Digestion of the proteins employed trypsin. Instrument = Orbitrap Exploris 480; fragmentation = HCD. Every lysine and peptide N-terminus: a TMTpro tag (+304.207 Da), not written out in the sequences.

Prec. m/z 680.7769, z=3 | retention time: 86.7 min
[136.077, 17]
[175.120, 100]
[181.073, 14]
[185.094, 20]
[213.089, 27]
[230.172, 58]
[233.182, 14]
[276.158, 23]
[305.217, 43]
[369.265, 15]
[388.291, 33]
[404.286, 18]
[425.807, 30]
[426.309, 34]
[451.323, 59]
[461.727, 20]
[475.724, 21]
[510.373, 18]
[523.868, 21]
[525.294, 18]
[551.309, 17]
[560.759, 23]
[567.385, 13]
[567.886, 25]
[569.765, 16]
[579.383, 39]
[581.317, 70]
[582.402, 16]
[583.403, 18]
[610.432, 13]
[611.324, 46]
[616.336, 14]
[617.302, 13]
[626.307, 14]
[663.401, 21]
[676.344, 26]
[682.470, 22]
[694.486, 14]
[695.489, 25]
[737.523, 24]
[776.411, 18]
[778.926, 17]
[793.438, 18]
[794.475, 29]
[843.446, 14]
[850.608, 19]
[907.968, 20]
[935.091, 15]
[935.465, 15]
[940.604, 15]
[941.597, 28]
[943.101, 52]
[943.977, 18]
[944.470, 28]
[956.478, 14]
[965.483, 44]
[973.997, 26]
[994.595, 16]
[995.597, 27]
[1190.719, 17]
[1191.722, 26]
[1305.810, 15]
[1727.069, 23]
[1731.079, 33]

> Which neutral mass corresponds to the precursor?
The expression (m/z − 1.00728) × 3 evaluates to 2039.309 Da.

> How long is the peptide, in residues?
10 residues long.

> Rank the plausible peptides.
KLPVSLSQQK
Posterior probability: 99%

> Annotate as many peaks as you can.
- 305.22: whole tag
- 369.27: b1^2
- 425.81: b2^2
- 451.32: y1
- 523.87: b4^2
- 567.39: b5^2
- 579.38: y2
- 737.52: b1
- 794.48: y4
- 850.61: b2
- 994.60: y6
- 1190.72: y8

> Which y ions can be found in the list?
y1, y2, y4, y6 and y8.

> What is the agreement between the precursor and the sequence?
The error is +8.0 ppm relative to the theoretical m/z of 680.7714.

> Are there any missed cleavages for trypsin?
The sequence shows 1: after K1.

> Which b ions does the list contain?
b1, b2, b4 and b5.